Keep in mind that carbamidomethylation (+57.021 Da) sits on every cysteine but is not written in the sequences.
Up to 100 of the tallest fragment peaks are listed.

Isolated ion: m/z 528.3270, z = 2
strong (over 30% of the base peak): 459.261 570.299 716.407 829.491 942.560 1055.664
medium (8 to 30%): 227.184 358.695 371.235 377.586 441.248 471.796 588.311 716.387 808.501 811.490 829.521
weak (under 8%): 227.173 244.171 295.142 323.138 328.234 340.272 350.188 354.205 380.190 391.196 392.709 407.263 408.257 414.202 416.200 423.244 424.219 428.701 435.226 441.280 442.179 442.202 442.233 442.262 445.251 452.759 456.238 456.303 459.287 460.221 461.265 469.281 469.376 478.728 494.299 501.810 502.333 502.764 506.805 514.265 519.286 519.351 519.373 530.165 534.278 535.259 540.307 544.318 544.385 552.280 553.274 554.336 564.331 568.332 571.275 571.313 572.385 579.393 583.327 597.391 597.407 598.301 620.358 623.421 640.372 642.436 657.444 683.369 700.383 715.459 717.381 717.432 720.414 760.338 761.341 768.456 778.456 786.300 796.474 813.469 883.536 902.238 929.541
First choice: ILLKEPNTK
ID confidence: probable, 85%
Modifications: none
Molecular formula: C48H86N12O14
Intensity explained: 36%
Bond coverage: 5 of 8
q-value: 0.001
Marked peaks: b2 = 227.173 | y6-NH3++ = 350.188 | y6++ = 358.695 | y4-H2O = 441.248 | y4-NH3 = 442.233 | y4 = 459.261 | y5-H2O = 570.299 | y5-NH3 = 571.275 | b5-H2O = 579.393 | b5 = 597.391 | y6 = 716.387 | b7 = 808.501 | y7 = 829.491 | y8 = 942.560

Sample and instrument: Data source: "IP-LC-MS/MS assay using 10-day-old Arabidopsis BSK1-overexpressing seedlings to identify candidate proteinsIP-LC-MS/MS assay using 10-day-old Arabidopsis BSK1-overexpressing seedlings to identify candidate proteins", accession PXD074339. Source species: Arabidopsis thaliana. Protease for the digest: trypsin. MS instrument: timsTOF Pro | fragmentation: CID.